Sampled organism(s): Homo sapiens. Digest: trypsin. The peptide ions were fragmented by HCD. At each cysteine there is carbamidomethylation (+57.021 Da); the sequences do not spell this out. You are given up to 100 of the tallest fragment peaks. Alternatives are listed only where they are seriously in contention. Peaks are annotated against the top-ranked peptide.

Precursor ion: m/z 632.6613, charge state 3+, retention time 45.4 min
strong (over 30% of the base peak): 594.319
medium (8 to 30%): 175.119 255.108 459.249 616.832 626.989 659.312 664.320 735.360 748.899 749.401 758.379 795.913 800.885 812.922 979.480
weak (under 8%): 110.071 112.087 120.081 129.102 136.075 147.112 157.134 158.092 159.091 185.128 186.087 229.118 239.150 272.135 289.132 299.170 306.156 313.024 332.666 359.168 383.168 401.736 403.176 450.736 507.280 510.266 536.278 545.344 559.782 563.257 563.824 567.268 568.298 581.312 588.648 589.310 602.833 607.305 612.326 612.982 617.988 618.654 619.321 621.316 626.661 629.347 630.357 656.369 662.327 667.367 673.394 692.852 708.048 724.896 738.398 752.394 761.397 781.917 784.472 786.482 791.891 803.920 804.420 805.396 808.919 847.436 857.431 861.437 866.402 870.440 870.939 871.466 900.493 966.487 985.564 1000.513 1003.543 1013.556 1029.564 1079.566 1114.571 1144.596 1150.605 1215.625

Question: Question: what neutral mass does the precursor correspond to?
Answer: 1894.962 Da. Working: subtract the proton mass 1.00728 from the m/z, then multiply by 3.

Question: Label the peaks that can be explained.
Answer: y1 +R at 175.119 | y2 +M at 306.156 | y4 +FN at 567.268 | y5 +P at 664.320 | y5++ at 332.666 | y6 +A at 735.360 | y7 +M at 866.402 | y8 +L at 979.480 | y9++ +R at 568.298 | y11++ +VV at 667.367 | y12++ +Y at 748.899 | y13++ +Q at 812.922 | y14+++ +R at 594.319 | b2 +DR at 272.135 | b4 +QY at 563.257 | b5 +V at 662.327 | b6 +V at 761.397 | b7++ +R at 459.249 | b9++ +LM at 581.312 | b10++ +A at 616.832 | b13++ +PFN at 795.913 | b14++ +M at 861.437 | y1-NH3 at 158.092 | y2-NH3 at 289.132 | y3-NH3 at 403.176 | y9-NH3++ at 559.782 | y13-NH3++ at 804.420 | b2-NH3 at 255.108 | b3-NH3 at 383.168 | b7-NH3++ at 450.736 | b8-NH3 at 1013.556 | b8-NH3++ at 507.280 | b9-NH3 at 1144.596 | b10-NH3 at 1215.625 | p-H2O+++ at 626.661 | p-NH3+++ at 626.989 | Imm-R-NH3 at 112.087 | Imm-F at 120.081 | Imm-Y at 136.075 | y12++ isotope at 749.401

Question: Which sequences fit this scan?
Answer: DRQYVVRLMAPFNMR
Assignment confidence: very high